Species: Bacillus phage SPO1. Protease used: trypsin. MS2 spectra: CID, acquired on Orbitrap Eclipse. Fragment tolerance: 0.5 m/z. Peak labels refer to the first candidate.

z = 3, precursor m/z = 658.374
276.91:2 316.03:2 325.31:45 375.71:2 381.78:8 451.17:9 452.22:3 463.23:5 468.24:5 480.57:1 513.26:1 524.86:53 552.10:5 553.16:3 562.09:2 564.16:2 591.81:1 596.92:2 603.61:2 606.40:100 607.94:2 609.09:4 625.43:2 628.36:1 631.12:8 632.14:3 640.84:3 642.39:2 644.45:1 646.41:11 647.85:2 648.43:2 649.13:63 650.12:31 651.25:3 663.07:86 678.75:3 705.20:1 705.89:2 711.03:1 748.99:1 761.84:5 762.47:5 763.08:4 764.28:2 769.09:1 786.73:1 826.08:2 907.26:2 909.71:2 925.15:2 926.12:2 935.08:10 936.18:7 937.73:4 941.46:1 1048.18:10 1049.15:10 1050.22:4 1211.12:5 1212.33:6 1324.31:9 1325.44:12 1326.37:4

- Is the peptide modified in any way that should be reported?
  Yes (a TMTpro tag on the N-terminus and a TMTpro tag on K12).

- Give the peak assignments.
  606.40 (b8++) | 663.07 (b9++) | 649.13 (y3+) | 524.86 (b7++) | 325.31 (y3++) | 650.12 (y3+ iso1) | 935.08 (b6+) | 1048.18 (b7+) | 451.17 (y1+) | 1324.31 (b9+) | 631.12 (y3-H2O+) | 936.18 (b6+ iso1) | 761.84 (b11++) | 468.24 (b6++) | 463.23 (y5++) | 552.10 (y2+) | 452.22 (y1+ iso1) | 603.61 (y8-H2O++)

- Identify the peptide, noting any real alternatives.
  [TMTpro]-SLEDGEIYLPTK[TMTpro] (very strong, 99%)

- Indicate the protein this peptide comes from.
  Gp16.2 (16.2, B6V2Q7), residues 523 to 534.

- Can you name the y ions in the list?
  y1, y2, y3 and y5.